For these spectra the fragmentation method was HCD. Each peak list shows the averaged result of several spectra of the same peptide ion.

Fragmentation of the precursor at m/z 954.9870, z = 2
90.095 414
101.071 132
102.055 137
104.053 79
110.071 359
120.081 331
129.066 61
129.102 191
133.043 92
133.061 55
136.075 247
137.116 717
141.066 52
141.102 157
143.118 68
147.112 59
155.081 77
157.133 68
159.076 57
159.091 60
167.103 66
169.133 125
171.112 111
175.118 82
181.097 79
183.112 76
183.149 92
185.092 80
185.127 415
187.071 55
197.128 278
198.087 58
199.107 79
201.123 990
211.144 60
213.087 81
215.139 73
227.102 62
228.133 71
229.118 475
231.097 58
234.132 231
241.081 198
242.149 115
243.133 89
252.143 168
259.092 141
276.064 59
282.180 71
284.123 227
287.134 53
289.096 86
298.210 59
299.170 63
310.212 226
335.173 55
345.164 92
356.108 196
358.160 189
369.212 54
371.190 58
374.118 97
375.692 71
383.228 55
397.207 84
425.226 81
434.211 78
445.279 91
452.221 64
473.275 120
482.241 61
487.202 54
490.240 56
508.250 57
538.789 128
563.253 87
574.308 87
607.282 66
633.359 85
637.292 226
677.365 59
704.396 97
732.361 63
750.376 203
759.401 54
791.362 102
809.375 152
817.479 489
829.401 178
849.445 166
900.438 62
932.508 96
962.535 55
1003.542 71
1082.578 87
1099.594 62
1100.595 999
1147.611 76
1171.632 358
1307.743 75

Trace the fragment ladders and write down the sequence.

The precursor at m/z 954.9870, charge 2+, has a neutral mass of 1907.959 Da.

y ions, from the C-terminus, starting at water plus a proton (19.018):
y1 185.127: +166.109 = R(+10.01)
y2 298.210: +113.083 = L/I
y3 445.279: +147.069 = F
y5 633.359: +188.080 = a gap that fits G + M, or S + T (order open)
y6 704.396: +71.037 = A
y7 817.479: +113.083 = L/I
y8 932.508: +115.029 = D
y9 1003.542: +71.034 = A
y10 1100.595: +97.053 = P
y11 1171.632: +71.037 = A
y12 1307.743: +136.111 = K(+8.01)
Step from the last y ion to MH+: 601.22 = a gap of unknown composition

The b ladder begins at 1.007 (a proton) and is read from the N-terminus:
b2 229.118: +228.111 = a gap that fits D + L/I, or E + V, or M + P (order open)
b3 358.160: +129.042 = E
b4 487.202: +129.042 = E
b ion 809.375: +322.173 = a gap of unknown composition

Given the precursor mass, the b ion at 487.202 and the y ion at 1307.743 break bonds that are 115.03 apart: D

These singly charged ions give only part of the sequence: [228.111 Da]EEDK(+8)APADLA[188.080 Da]FLR(+10). Any L could be I.

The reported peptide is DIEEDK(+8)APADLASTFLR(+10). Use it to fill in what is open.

- DI: calculated 228.111, observed 228.111
- ST: calculated 188.080, observed 188.080
The whole peptide comes to 1907.960 Da, against 1907.959 measured.

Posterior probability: 99%
Ion assignments:
185.127 → y1 +R(+10)
298.210 → y2 +L
445.279 → y3 +F
633.359 → y5 +ST
704.396 → y6 +A
817.479 → y7 +L
932.508 → y8 +D
1003.542 → y9 +A
1100.595 → y10 +P
1171.632 → y11 +A
1307.743 → y12 +K(+8)
229.118 → b2 +DI
358.160 → b3 +E
487.202 → b4 +E
809.375 → b7 +DK(+8)A
1082.578 → y10-H2O
791.362 → b7-H2O
201.123 → a2
284.123 → internal PAD
356.108 → internal EED-H2O
371.190 → internal ADLA
374.118 → internal EED
397.207 → internal PADL
452.221 → internal EDK(+8)A
102.055 → Imm-E
120.081 → Imm-F